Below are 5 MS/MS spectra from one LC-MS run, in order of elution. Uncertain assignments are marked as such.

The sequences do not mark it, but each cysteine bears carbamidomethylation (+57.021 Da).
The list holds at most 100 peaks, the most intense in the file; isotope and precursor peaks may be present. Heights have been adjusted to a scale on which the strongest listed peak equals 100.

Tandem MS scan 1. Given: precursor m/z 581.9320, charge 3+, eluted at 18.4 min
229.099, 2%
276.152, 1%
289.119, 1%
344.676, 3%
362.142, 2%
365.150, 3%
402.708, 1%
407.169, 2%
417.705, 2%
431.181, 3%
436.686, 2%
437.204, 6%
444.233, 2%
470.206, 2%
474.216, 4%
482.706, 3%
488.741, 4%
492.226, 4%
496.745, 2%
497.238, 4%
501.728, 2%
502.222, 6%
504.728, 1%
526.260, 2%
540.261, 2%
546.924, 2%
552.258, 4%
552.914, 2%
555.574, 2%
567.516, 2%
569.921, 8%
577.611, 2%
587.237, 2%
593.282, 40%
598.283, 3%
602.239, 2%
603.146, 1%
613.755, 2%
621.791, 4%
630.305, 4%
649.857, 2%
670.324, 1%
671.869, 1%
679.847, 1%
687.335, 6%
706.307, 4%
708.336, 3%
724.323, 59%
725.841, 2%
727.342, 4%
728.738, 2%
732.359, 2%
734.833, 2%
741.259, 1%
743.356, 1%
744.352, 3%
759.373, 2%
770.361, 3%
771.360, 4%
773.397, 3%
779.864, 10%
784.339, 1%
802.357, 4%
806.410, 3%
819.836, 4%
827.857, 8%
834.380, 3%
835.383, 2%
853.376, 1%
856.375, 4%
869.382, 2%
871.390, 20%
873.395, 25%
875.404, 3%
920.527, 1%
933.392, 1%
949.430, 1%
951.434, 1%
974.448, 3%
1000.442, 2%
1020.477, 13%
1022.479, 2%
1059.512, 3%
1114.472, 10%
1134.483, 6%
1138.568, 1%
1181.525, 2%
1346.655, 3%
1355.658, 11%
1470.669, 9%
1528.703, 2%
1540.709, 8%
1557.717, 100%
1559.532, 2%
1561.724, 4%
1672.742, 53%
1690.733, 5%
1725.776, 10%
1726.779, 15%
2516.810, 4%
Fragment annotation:
276.15,y2 +EK
492.23,y4 +ES
593.28,y5 +T
724.32,y6 +M
871.39,y7 +F
1000.44,y8 +E
1114.47,y9 +N
621.79,y10++ +K
1355.66,y11 +L
1470.67,y12 +D
1557.72,y13 +S
1672.74,y14 +D
502.22,b5
630.31,b6 +K
744.35,b7 +N
873.40,b8 +E
437.20,b8++
1020.48,b9 +F
734.83,b13++
474.22,y4-H2O
706.31,y6-H2O
853.38,y7-H2O
727.34,y12-NH3++
1540.71,y13-NH3
770.36,y13-H2O++
827.86,y14-H2O++
856.38,b8-NH3
501.73,b9-H2O++
1134.48,b10-NH3
362.14,int MTE
431.18,int DSDL
Top hit: ADSDLKNEFMTESEK
ID confidence: 99%

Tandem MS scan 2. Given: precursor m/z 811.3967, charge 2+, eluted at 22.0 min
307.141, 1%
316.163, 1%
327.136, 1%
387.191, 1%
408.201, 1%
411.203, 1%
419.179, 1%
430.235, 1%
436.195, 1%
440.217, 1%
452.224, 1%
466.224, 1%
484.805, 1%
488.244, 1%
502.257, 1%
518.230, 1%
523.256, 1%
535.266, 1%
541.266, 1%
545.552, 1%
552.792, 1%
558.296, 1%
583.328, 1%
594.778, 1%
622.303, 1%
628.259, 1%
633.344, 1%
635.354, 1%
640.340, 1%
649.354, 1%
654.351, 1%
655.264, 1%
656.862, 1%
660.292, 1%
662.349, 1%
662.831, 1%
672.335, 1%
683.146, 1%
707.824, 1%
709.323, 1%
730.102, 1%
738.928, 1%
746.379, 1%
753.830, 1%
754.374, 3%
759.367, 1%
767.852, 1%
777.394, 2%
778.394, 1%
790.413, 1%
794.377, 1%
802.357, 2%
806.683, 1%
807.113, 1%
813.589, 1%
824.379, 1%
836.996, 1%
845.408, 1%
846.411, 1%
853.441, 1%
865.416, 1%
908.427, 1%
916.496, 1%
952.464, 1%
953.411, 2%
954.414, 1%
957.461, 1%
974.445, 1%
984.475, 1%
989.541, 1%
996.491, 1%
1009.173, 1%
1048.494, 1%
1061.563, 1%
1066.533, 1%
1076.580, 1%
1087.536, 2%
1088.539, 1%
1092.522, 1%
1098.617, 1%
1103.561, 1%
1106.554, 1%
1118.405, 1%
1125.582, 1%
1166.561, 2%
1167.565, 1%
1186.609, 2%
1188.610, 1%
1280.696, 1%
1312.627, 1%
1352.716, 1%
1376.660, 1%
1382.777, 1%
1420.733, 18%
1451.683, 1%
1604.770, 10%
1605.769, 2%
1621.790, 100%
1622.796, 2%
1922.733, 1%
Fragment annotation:
845.41,y7
974.45,y8 +E
1087.54,y9 +L
1186.61,y10 +V
1420.73,y12 +PH
754.37,y13++ +S
436.20,b4
535.27,b5 +V
777.39,b7 +LE
1312.63,b12
628.26,y5-NH3
408.20,a4
1621.79,p
778.39,b7 13C
846.41,y7 13C
1088.54,y9 13C
1622.80,p 13C
Top hit: NSPHVLESIDYGYK
ID confidence: 90%

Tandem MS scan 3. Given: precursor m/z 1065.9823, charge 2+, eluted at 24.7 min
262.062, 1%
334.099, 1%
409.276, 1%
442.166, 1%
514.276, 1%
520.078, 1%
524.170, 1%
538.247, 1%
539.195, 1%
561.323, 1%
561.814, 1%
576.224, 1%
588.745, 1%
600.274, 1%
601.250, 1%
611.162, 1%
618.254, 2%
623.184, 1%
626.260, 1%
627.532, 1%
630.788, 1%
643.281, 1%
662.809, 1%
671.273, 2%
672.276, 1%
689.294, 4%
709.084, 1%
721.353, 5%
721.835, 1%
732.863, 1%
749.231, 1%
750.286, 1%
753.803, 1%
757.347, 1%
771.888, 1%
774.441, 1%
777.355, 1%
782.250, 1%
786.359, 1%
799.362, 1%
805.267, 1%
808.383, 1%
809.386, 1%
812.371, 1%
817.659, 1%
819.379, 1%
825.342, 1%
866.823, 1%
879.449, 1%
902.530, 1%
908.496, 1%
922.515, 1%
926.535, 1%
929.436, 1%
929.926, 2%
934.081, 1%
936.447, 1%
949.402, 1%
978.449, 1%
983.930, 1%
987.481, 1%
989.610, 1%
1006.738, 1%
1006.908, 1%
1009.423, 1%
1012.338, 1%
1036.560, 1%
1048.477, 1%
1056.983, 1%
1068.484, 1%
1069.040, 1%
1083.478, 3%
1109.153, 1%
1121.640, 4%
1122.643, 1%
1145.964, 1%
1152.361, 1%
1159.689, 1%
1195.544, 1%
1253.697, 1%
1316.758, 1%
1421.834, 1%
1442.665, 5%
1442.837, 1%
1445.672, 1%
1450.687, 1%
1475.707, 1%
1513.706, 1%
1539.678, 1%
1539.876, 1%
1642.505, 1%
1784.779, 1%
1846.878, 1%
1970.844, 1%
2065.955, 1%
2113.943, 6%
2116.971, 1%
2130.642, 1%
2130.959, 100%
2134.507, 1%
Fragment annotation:
721.35,y6
808.38,y7 +S
936.45,y8 +Q
1083.48,y9 +M[+15.9949]
1442.67,y12 +PYV
721.84,y12++
1513.71,y13 +A
618.25,b5
689.29,b6 +A
949.40,b8 +PY
1048.48,b9 +V
1056.98,p-H2O++
2130.96,p
809.39,y7 13C
Top hit: SWTNEAPYVM[+15.9949]QSPYQEGK
ID confidence: 60%
Other possibilities: anything else - 40%

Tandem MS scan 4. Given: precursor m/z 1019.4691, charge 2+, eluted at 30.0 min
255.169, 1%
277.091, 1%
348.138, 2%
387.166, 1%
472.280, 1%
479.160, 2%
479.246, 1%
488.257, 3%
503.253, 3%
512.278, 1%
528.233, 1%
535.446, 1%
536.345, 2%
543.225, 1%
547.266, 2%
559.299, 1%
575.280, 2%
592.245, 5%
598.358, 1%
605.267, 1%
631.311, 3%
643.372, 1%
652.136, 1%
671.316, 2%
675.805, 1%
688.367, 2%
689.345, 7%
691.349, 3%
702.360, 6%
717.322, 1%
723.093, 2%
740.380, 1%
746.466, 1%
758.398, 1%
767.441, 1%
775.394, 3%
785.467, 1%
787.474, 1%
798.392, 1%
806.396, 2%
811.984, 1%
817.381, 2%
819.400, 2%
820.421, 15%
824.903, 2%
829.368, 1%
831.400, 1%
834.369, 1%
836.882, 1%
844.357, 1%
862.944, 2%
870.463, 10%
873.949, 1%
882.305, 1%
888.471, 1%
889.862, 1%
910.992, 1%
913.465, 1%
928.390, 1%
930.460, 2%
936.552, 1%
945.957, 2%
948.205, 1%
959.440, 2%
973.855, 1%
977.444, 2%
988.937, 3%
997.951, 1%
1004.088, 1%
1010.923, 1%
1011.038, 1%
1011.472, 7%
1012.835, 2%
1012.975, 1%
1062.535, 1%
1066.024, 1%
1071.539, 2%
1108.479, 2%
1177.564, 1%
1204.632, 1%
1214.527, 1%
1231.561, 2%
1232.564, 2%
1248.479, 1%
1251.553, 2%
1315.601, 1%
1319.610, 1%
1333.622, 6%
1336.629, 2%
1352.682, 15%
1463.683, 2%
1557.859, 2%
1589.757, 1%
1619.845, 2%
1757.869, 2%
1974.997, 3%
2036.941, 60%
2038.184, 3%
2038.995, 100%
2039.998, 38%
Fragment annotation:
503.25,y4
631.31,y5 +Q
702.36,y6 +A
817.38,y7 +D
930.46,y8 +I
1232.56,y11 +GNM
1333.62,y12 +T
479.16,b4
592.25,b5 +I
977.44,b9
1108.48,b10 +M
1315.60,y12-H2O
959.44,b9-H2O
Top hit: AMEM[+15.9949]ILTGNMIDAQQAER
ID confidence: 75%
Other possibilities: AM[+15.9949]EMILTGNMIDAQQAER - 15%
The site of the modification is ambiguous.

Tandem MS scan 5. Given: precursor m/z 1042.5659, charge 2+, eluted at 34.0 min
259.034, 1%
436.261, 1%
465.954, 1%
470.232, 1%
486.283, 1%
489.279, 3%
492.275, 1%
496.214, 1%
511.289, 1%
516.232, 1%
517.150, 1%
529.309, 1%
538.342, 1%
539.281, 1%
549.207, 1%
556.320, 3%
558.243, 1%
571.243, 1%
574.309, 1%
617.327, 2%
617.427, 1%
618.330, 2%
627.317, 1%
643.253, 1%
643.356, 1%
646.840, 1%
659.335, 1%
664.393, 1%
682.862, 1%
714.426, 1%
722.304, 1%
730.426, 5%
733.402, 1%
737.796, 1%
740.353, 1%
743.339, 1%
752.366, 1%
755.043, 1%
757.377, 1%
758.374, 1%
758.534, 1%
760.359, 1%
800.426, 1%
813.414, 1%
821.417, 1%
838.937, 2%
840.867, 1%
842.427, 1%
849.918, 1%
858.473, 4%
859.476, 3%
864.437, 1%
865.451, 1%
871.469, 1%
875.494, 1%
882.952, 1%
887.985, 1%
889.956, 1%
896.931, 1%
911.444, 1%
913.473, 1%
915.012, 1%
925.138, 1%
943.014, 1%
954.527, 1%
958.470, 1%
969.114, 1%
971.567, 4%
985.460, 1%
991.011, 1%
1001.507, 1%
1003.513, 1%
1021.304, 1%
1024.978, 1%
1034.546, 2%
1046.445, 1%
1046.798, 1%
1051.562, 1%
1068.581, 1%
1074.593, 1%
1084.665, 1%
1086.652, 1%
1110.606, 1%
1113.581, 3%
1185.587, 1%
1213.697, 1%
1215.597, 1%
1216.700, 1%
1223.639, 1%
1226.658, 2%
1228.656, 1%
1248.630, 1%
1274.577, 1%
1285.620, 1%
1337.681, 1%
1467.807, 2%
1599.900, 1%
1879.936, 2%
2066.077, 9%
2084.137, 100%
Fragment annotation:
489.28,y4
617.33,y5 +Q
730.43,y6 +I
858.47,y7 +Q
971.57,y8 +L
1084.67,y9 +L
1213.70,y10 +E
1599.90,y14
800.43,y14++
556.32,b6
758.37,b8 +SD
871.47,b9 +L
1113.58,b11 +EL
1226.66,b12 +L
1467.81,b14 +QI
954.53,y8-NH3
539.28,b6-NH3
740.35,b8-H2O
1337.68,b13-NH3
2084.14,p
618.33,y5 13C
859.48,y7 13C
Top hit: VTGVQASDLELLQIQQVSR
ID confidence: 90%

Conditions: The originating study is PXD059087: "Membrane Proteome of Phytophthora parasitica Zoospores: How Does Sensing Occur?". Derived from Phytophthora nicotianae. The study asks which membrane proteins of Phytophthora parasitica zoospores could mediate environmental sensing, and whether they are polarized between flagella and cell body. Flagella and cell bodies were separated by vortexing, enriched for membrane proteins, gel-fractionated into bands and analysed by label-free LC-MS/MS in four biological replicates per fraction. Recorded for this sample: material: zoospore flagella membrane fraction; time: zoospore stage; medium: V8 liquid medium, then 2% water agar for 7 days, zoospores released in water; extract: membrane-enriched (Mem-PER), SDS-PAGE gel band in-gel tryptic digest. Enzyme: trypsin. Data acquired on timsTOF Pro.